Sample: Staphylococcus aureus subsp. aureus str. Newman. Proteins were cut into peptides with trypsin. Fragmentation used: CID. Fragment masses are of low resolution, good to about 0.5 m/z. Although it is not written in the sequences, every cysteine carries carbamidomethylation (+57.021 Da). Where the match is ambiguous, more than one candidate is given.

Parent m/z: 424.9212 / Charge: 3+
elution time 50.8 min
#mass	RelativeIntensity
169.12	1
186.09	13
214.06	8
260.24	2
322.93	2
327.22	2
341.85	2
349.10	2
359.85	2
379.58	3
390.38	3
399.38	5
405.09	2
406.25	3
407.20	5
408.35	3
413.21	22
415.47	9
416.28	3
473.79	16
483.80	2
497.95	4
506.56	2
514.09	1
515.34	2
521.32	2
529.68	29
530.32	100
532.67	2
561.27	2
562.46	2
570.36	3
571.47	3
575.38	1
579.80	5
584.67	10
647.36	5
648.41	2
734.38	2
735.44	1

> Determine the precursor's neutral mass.
Take the m/z, subtract 1.00728, multiply what remains by 3, and you get 1271.742 Da.

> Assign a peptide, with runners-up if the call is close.
NVLSTLEQPK[+8.0142]K[+8.0142]
Est. probability: 98%

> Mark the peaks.
186.09 a2; 214.06 b2; 473.79 y8 2+; 521.32 y9-H2O 2+; 530.32 y9 2+; 579.80 y10 2+

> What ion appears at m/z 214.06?
The ion at m/z 214.06 is b2, corresponding to the first 2 residues (NV), charge 1+.

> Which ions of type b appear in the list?
b2.

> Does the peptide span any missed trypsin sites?
Count: 0.